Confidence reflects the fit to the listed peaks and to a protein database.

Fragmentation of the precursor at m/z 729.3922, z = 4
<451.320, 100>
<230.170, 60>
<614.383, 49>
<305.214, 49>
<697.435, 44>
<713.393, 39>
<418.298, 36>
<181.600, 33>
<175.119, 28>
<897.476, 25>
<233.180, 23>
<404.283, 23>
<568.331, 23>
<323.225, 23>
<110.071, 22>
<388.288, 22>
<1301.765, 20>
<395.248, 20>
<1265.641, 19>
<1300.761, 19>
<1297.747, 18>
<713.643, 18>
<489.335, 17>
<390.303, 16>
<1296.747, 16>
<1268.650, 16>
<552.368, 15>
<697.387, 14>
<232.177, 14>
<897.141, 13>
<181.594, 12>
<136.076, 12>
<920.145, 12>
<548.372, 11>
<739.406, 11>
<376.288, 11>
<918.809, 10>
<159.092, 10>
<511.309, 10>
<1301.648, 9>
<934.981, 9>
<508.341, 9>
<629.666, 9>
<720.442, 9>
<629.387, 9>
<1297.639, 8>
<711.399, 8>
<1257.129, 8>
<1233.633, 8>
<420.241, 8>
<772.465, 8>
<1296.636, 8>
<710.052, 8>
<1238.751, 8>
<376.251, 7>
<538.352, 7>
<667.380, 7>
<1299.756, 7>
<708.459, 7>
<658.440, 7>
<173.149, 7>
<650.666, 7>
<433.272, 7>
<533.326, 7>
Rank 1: [TMTpro]-IASGRPYNPSM[Oxidation]SRPDAWGVTK[TMTpro]
ID confidence: probable, 90%
Modifications: a TMTpro tag on the N-terminus, oxidation on M11 and a TMTpro tag on K21; Chemical formula: C116[13C]14H206N32[15N]4O37S; Bond coverage: 8 of 20; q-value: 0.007; Organism: Mus musculus; Measured neutral mass: 2913.540 Da; Residues the ladder does not order: S3-R5, P6-S12, R13-D15, A16-W17, G18-V19
What each peak is:
451.320 y1
552.368 y2
708.459 y4
667.380 y9++
418.298 b1
489.335 b2
395.248 b5++
650.666 b15+++
772.465 b5-NH3
390.303 a1
548.372 a3
713.393 precursor-CH4SO++++
136.076 immonium Y
159.092 immonium W
305.214 cleaved tag
713.643 precursor-CH4SO++++ 13C

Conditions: Biological source: Mus musculus. Sample details: material: liver; mixed channels: liver from 8 mouse strains (129S1/SvImJ, A/J, C57BL/6J, CAST/EiJ, NOD/ShiLtJ, NZO/HlLtJ, PWK/PhJ, WSB/EiJ). The proteins underwent trypsin digestion. Acquisition: HCD on Orbitrap Eclipse.